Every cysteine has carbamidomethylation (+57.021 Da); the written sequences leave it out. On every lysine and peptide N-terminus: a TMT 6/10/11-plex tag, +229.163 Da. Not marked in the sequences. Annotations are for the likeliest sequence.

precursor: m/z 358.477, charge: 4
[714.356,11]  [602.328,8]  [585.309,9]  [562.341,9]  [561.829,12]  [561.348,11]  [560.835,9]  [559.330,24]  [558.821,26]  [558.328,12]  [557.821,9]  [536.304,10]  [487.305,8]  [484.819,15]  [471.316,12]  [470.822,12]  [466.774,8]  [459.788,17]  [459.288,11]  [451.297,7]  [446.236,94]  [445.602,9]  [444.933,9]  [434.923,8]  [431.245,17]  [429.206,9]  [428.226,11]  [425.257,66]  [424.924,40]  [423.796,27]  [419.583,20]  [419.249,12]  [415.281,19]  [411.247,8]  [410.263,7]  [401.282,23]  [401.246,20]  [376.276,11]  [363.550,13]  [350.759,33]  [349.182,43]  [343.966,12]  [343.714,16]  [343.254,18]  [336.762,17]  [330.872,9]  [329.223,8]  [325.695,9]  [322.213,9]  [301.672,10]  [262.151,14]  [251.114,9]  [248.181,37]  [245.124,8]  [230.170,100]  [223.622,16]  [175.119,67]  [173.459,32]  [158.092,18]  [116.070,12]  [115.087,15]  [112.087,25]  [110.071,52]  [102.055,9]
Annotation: 175.119 [y1 +R], 262.151 [y2 +S], 349.182 [y3 +S], 446.236 [y4 +P], 223.622 [y4++], 301.672 [y5++ +R], 363.550 [y7+++ +KE], 343.254 [b1 +L], 350.759 [b2++ +K], 415.281 [b3++ +E], 329.223 [b4+++ +R], 158.092 [y1-NH3], 245.124 [y2-NH3], 428.226 [y4-H2O], 429.206 [y4-NH3], 585.309 [y5-NH3], 714.356 [y6-NH3], 536.304 [y7-NH3++], 484.819 [b4-NH3++], 102.055 [immonium E], 112.087 [immonium R-NH3], 230.170 [whole tag]
Plausible peptides:
#1 LKERPSSR | 0.99
PTMs: only the fixed ones | Formula: C56[13C]8H113N17[15N]2O17 | Intensity explained: 44% | Bond coverage: 7 of 7 | Species: Homo sapiens | Neutral mass: 1429.879 Da | Residues whose order the peaks leave open: none

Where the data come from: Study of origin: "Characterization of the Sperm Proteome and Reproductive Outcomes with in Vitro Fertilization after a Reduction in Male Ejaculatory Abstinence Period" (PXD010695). The sample was prepared from Homo sapiens. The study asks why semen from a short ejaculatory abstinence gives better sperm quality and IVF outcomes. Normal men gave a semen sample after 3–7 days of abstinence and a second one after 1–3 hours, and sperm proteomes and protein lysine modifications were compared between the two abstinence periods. Sample conditions: material: sperm from semen; clinical group: normal. Cleavage enzyme: trypsin. Spectra from Orbitrap Fusion, fragmentation method HCD.